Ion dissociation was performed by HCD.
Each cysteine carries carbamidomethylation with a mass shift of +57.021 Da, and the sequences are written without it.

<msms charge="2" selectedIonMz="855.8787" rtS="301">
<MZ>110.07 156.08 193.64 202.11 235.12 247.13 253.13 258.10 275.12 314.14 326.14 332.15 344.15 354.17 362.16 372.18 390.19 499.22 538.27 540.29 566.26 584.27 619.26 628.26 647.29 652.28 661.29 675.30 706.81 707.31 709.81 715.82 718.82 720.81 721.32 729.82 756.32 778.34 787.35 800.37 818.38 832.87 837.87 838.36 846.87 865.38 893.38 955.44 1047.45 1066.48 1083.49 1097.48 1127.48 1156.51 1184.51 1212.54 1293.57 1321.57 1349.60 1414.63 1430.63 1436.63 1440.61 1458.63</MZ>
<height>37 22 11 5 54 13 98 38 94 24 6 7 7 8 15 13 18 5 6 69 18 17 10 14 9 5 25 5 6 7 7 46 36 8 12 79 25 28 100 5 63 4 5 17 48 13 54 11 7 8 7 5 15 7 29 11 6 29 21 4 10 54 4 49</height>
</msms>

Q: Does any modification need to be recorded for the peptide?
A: No, none.

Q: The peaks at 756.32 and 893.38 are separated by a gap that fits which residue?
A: That is a gap of 137.06, so it matches histidine (H) (residue mass 137.06).

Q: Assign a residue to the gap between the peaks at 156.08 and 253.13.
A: Subtraction gives 97.05, which matches the residue mass of proline (P) (97.05).

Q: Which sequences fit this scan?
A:
#1 HHSHEQHPHGHHPH - 0.99

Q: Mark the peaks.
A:
156.08  y1
253.13  y2
390.19  y3
584.27  y5
721.32  y6
818.38  y7
955.44  y8
1083.49  y9
1212.54  y10
1349.60  y11
675.30  y11^2
1436.63  y12
718.82  y12^2
787.35  y13^2
275.12  b2
362.16  b3
499.22  b4
628.26  b5
756.32  b6
893.38  b7
1127.48  b9
1184.51  b10
1321.57  b11
661.29  b11^2
1458.63  b12
729.82  b12^2
778.34  b13^2
235.12  y2-H2O
372.18  y3-H2O
1066.48  y9-NH3
709.81  y12-H2O^2
344.15  b3-H2O
652.28  b11-H2O^2
1440.61  b12-H2O
720.81  b12-H2O^2
247.13  a2
865.38  a7
1156.51  a10
1293.57  a11
1430.63  a12
846.87  precursor-H2O^2
332.15  int HGH
566.26  int PHGHH
110.07  Imm-H

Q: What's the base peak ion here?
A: It is y13^2 at m/z 787.35: the last 13 residues (HSHEQHPHGHHPH), charge 2+.

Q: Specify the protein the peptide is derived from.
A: Histidine-rich glycoprotein (HRG, P04196), residues 354 to 367.